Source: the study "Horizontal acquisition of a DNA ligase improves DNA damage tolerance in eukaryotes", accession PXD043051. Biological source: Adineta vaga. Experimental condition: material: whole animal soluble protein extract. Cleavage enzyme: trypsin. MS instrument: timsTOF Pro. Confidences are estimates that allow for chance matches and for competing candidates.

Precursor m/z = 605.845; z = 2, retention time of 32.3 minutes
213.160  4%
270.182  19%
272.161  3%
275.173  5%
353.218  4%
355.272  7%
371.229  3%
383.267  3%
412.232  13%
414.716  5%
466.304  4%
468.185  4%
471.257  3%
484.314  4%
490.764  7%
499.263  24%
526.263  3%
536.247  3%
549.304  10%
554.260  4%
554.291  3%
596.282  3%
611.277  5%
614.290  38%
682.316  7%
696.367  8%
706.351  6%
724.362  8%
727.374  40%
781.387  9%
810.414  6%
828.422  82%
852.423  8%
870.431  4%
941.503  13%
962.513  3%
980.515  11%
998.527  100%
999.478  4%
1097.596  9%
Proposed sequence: LVGLTIDSHGAK
Posterior probability: 99%
Chemical formula: C53H91N15O17
Calculated mass: 1209.6717 Da
Share of listed intensity explained: 83%
Bond coverage: 9 of 11
Order taken from the database: G10-K12
Fragment assignments: 275.173 [y3], 412.232 [y4], 499.263 [y5], 614.290 [y6], 727.374 [y7], 828.422 [y8], 414.716 [y8^2], 941.503 [y9], 471.257 [y9^2], 998.527 [y10], 1097.596 [y11], 549.304 [y11^2], 213.160 [b2], 270.182 [b3], 383.267 [b4], 484.314 [b5], 596.282 [y6-18], 810.414 [y8-18], 980.515 [y10-18], 490.764 [y10-18^2], 466.304 [b5-18], 355.272 [a4], 272.161 [internal GLT], 371.229 [internal VGLT]